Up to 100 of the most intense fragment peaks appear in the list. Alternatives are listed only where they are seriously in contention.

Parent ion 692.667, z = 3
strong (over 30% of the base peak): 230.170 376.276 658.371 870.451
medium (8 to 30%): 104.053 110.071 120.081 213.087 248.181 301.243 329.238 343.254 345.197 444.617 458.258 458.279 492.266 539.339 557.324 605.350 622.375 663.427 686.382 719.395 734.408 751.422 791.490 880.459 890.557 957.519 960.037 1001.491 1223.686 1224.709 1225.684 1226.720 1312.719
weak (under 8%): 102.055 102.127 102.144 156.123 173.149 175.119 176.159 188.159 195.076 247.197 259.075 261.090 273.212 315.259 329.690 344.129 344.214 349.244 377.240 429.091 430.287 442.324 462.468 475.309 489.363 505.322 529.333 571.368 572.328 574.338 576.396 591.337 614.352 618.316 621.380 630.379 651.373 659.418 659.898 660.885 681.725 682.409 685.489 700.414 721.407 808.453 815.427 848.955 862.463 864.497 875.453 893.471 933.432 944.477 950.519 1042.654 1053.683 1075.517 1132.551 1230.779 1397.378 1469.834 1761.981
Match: (tmt)-NNVTPDMMEEM(ox)YK(tmt), probability 99%
Chemical formula: C82[13C]8H144N18[15N]2O29S3 | Calculated mass: 2074.9779 Da | Intensity explained: 42% | Bond coverage: 11 of 12
Fragment assignments: 102.055 = E immonium | 104.053 = M immonium | 230.170 = whole tag | 344.129 = internal PDM | 344.214 = b_1 | 376.276 = y_1 | 458.258 = b_2 | 529.333 = a_3 | 539.339 = y_2 | 557.324 = b_3 | 622.375 = y_3-CH4SO | 630.379 = a_4 | 658.371 = b_4 | 686.382 = y_3 | 751.422 = y_4-CH4SO | 815.427 = y_4 | 870.451 = b_6 | 880.459 = y_5-CH4SO | 944.477 = y_5 | 1001.491 = b_7 | 1075.517 = y_6 | 1132.551 = b_8

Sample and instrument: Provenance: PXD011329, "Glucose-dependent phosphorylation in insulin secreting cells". The sample material stems from Rattus norvegicus. Experimental condition: strain: INS-1E; material: cell lysate; medium: Krebs-Ringer bicarbonate HEPES buffer; multiplexed conditions: high glucose 16.7 mM and low glucose 2.5 mM at 5, 30 and 60 min. Proteins were subjected to digestion with trypsin. The experiment used LTQ Orbitrap Elite as its mass spectrometer.